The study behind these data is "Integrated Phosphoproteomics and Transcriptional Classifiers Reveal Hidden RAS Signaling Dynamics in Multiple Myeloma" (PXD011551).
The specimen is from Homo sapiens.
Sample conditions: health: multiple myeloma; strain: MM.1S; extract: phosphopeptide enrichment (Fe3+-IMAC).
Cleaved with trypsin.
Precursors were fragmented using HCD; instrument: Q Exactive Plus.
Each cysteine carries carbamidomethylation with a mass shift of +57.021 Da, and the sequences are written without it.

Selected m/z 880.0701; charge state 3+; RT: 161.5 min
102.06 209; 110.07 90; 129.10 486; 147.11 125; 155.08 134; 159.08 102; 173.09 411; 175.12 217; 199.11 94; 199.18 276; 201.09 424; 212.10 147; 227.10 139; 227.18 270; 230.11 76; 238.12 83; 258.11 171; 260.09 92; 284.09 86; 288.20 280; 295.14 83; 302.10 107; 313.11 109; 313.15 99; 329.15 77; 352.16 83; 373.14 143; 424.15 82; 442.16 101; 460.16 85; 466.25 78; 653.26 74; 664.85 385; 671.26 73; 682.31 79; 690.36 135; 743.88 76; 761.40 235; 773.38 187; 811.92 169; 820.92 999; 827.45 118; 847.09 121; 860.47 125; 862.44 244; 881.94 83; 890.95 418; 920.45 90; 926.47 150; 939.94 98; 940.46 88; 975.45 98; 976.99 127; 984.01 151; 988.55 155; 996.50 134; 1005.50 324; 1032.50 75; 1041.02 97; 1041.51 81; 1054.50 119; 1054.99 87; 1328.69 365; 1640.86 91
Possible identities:
1. AEGDSAGTAGT[+79.9663]PGGTPAGDKVASWELR - strong, 90%
Modified residues: phosphorylation on T11
Share of listed intensity explained: 69%
Cleavages seen: 16 of 26
Neutral mass: 2637.188 Da
Assignments: y16(2+) = 820.92 | b2 = 201.09 | y18-98(2+) = 890.95 | a2 = 173.09 | y12(2+) = 664.85 | y12 = 1328.69 | y21-98(2+) = 1005.50 | y2 = 288.20 | y17-98(2+) = 862.44 | y6 = 761.40 | y1 = 175.12 | immonium E = 102.06 | b3 = 258.11 | y16-18(2+) = 811.92 | y8 = 988.55 | y19-98(2+) = 926.47 | int PGG = 212.10 | b4 = 373.14 | y5 = 690.36 | int PG = 155.08 | y20-98(2+) = 976.99 | y7 = 860.47 | y21(2+) = 1054.50 | int EGD = 302.10 | int SA = 159.08 | b5-18 = 442.16 | int PGGT = 313.15 | y18(2+) = 939.94 | y19(2+) = 975.45 | y22-98(2+) = 1041.02 | int TP = 199.11 | int GDS = 260.09 | y16 = 1640.86 | int EGD-18 = 284.09 | b5 = 460.16 | y14(2+) = 743.88 | a3 = 230.11 | b8-18 = 671.26